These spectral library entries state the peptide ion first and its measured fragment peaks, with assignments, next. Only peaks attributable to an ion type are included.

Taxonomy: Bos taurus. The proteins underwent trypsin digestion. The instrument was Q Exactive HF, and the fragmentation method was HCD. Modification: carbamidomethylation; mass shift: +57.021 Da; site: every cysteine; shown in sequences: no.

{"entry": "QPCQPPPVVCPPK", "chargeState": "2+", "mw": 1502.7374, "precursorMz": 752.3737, "mzs": [129.10, 133.04, 147.11, 208.11, 209.09, 244.17, 341.22, 369.12, 386.15, 447.25, 495.77, 496.19, 497.18, 501.25, 650.34, 743.37, 796.44, 893.49, 985.49, 990.54, 1145.52], "intensities": [11, 11, 15, 19, 12, 17, 67, 32, 26, 11, 16, 15, 14, 27, 18, 44, 11, 46, 15, 100, 28], "label": ["y1-H2O", "Imm-C(cam)", "y1", "b2-H2O", "b2-NH3", "y2", "y3", "b3-NH3", "b3", "y8²⁺", "y9²⁺", "b4-H2O", "b4-NH3", "y4", "internal PPPVVC", "prec-H2O²⁺", "y7", "y8", "b9-H2O", "y9", "b10-H2O"]}
Estimated confidence: 99%

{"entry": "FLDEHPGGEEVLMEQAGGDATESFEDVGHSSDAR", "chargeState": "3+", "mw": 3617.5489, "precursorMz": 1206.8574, "mzs": [110.07, 175.12, 246.16, 258.11, 261.09, 267.11, 301.11, 389.15, 414.70, 448.22, 535.24, 614.29, 642.29, 653.79, 654.30, 662.31, 672.31, 729.32, 768.84, 804.35, 828.40, 943.42, 954.41, 982.43, 1072.46, 1111.45, 1201.53, 1210.54, 1219.54, 1306.56, 1323.62, 1435.60, 1454.67, 1480.64, 1489.14, 1536.67, 1583.71, 1607.69, 1711.78, 1712.78, 1782.79, 1836.77, 1839.80, 1907.80, 1908.81], "intensities": [19, 14, 100, 9, 10, 10, 11, 13, 17, 19, 56, 43, 69, 14, 13, 10, 17, 87, 11, 16, 54, 37, 10, 11, 31, 28, 20, 51, 35, 47, 52, 34, 34, 14, 29, 29, 41, 27, 15, 20, 14, 36, 11, 15, 20], "label": ["Imm-H", "y1", "y2", "internal EQ", "internal ME", "internal EH", "internal AGGD", "internal MEQ", "y8²⁺", "y4", "y5", "a5", "b5", "y12²⁺", "y6-H2O", "b12²⁺", "y6", "y7", "y14²⁺", "y15²⁺", "y8", "y9", "y19²⁺", "b9", "y10", "b10", "y11-H2O", "b11", "y11", "y12", "b12", "y13", "b13", "y29-NH3²⁺", "y29²⁺", "y14", "b14", "y15", "b15", "b15 isotope", "b16", "y18", "b17", "y19", "y19 isotope"]}
Estimated confidence: 99%

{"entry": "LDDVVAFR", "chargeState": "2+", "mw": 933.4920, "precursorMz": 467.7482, "mzs": [120.08, 158.09, 175.12, 201.12, 229.12, 322.19, 344.14, 353.69, 376.19, 492.29, 591.35, 706.38, 821.41], "intensities": [79, 10, 41, 53, 35, 9, 10, 27, 12, 14, 9, 100, 36], "label": ["Imm-F", "y1-NH3", "y1", "a2", "b2", "y2", "b3", "y6²⁺", "y3-NH3", "y4", "y5", "y6", "y7"]}
Estimated confidence: 90%

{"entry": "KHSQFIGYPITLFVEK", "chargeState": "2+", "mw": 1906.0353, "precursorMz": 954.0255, "mzs": [110.07, 120.08, 129.10, 136.08, 147.11, 201.12, 216.10, 225.10, 229.12, 258.15, 266.16, 276.16, 375.23, 522.29, 627.84, 628.34, 635.38, 636.84, 684.38, 736.43, 741.42, 889.99, 946.56, 961.48, 1092.58, 1093.58, 1166.65, 1171.64, 1279.75, 1426.81, 1532.84, 1641.88], "intensities": [54, 36, 43, 27, 42, 47, 22, 18, 22, 34, 37, 36, 25, 39, 16, 34, 17, 19, 28, 18, 27, 17, 82, 53, 75, 100, 43, 19, 19, 21, 15, 33], "label": ["Imm-H", "Imm-F", "y1-H2O", "Imm-Y", "y1", "internal VE-CO", "internal SQ", "internal HS", "internal VE", "y2-H2O", "b2", "y2", "y3", "y4", "b11-H2O²⁺", "b11-NH3²⁺", "y5", "b11²⁺", "b12-H2O²⁺", "y6", "b6", "y15²⁺", "y8", "b8", "y9-NH3", "y9-NH3 isotope", "y10", "b10", "y11", "y12", "b13", "y14"]}
Estimated confidence: 99%

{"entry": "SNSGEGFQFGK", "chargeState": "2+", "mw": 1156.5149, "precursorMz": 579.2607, "mzs": [120.08, 129.10, 130.08, 147.11, 185.06, 186.12, 202.08, 204.13, 334.17, 351.20, 683.35, 812.40, 869.43, 956.45], "intensities": [47, 92, 28, 100, 23, 30, 41, 50, 27, 25, 31, 21, 33, 38], "label": ["Imm-F", "y1-H2O", "y1-NH3", "y1", "b2-NH3", "y2-H2O", "b2", "y2", "y3-NH3", "y3", "y6", "y7", "y8", "y9"]}
Estimated confidence: 99%